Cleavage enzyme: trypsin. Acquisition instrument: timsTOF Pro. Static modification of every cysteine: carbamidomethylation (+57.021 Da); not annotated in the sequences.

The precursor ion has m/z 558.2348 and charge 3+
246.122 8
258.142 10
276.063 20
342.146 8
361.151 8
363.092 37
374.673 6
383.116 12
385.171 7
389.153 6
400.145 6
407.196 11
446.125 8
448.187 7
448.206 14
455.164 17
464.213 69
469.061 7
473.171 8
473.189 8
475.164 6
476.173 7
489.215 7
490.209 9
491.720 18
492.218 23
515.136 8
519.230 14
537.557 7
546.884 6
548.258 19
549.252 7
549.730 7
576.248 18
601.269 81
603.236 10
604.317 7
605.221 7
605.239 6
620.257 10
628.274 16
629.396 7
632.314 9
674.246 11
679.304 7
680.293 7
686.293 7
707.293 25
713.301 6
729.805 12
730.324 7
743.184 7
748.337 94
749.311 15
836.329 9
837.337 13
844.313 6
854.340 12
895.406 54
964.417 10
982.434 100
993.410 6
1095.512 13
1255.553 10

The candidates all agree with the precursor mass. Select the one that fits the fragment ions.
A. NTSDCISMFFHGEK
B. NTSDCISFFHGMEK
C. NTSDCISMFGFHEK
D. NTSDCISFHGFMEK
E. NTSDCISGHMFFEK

Choose B, NTSDCISFFHGMEK. Totals of matched b and y ions: 8 for A, 13 for B, 8 for C, 11 for D and 8 for E.

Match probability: 0.99
Fragment annotation: 407.196: y3+ | 464.213: y4+ | 601.269: y5+ | 748.337: y6+ | 374.673: y6++ | 895.406: y7+ | 448.206: y7++ | 982.434: y8+ | 491.720: y8++ | 1095.512: y9+ | 548.258: y9++ | 1255.553: y10+ | 628.274: y10++ | 605.239: b10++ | 258.142: y2-H2O+ | 730.324: y6-H2O+ | 964.417: y8-H2O+ | 400.145: b4-H2O+ | 674.246: b6-NH3+ | 276.063: int DC | 361.151: int CIS | 363.092: int SDC | 455.164: int HGME | 473.189: int FHGM | 476.173: int SDCI | 489.215: int FFHG | 519.230: int SFFH